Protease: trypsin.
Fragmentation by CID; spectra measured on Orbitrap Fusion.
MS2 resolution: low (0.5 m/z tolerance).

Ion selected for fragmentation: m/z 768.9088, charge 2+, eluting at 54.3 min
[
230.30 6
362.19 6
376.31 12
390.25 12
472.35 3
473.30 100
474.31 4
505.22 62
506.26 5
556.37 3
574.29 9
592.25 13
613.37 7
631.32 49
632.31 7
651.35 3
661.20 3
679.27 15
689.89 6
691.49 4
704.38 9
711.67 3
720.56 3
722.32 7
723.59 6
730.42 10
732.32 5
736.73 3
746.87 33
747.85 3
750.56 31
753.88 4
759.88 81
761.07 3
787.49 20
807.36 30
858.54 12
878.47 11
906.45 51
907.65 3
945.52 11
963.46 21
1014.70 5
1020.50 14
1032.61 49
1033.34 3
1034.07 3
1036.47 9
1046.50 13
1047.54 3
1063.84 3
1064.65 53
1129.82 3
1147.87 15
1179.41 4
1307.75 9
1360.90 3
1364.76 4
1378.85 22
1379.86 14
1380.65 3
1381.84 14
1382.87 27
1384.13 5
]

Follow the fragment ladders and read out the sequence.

Precursor (2+) at m/z 768.9088: neutral mass 1535.803 Da.

y series, read from the C-terminus, starting from water plus a proton (19.018):
y1 376.31: +357.29 = K(+229.16)
y2 473.30: +96.99 = P
y4 631.32: +158.02 = a gap consistent with A + S, or G + T
y5 730.42: +99.10 = V
y6 787.49: +57.07 = G
y7 858.54: +71.05 = A
y9 1032.61: +174.07 = tentatively S + S
Last y ion to whole peptide (MH+): 504.20 = a gap consistent with C(+57.02) + D, or F + Q, or M(+15.99) + Q, after taking off the terminal +229.16

With a proton (1.007) as the starting point, the b ladder from the N-terminus reads:
b1 390.25: +389.24 = C(+57.02) with the terminal +229.16
b2 505.22: +114.97 = D
b3 592.25: +87.03 = S
b4 679.27: +87.02 = S
b? 807.36: +128.09 = a gap consistent with Q, or A + G
b? 906.45: +99.09 = V
b? 963.46: +57.01 = G
b? 1064.65: +101.19 = T
Difference between MH+ less water and the last b ion: 454.15 = a gap consistent with K(+229.16) + P

The matching peptide is (+229.16)-C(+57.02)DSSAGVGTPK(+229.16); 1535.802 Da is its calculated mass.

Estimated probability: 99%
Matched peaks:
| m/z | ion |
|---|---|
| 376.31 | y1 +K(+229.16) |
| 473.30 | y2 +P |
| 631.32 | y4 +GT |
| 730.42 | y5 +V |
| 787.49 | y6 +G |
| 858.54 | y7 +A |
| 1032.61 | y9 +SS |
| 390.25 | b1 +(+229.16)-C(+57.02) |
| 505.22 | b2 +D |
| 592.25 | b3 +S |
| 679.27 | b4 +S |
| 807.36 | b6 +AG |
| 906.45 | b7 +V |
| 963.46 | b8 +G |
| 1064.65 | b9 +T |
| 556.37 | y3-H2O |
| 613.37 | y4-H2O |
| 1014.70 | y9-H2O |
| 661.20 | b4-H2O |
| 732.32 | b5-H2O |
| 1046.50 | b9-H2O |
| 362.19 | a1 |
| 651.35 | a4 |
| 722.32 | a5 |
| 878.47 | a7 |
| 1036.47 | a9 |
| 945.52 | y8 or b8-H2O |
| 759.88 | prec-H2O 2+ |
| 474.31 | y2 isotope |
| 506.26 | b2 isotope |
| 632.31 | y4 isotope |
| 1047.54 | b9-H2O isotope |